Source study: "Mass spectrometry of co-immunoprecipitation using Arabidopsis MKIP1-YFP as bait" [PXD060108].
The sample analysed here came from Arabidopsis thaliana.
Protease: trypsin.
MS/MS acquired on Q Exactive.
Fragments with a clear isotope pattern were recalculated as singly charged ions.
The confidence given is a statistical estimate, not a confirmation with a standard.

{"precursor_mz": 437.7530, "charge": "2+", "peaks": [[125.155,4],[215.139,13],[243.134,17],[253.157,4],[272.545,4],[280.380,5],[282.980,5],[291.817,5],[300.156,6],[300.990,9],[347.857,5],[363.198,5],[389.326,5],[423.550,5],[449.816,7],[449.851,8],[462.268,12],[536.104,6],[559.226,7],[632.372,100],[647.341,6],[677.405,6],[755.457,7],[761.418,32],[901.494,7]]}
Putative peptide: LEGLVTSR, 95%
Modifications: none
Elemental formula: C37H67N11O13
Theoretical neutral mass: 873.4920 Da
Bonds covered: 5 of 7
Ion assignments:
215.139	a2
243.134	b2
300.156	b3
363.198	y3
462.268	y4
632.372	y6
761.418	y7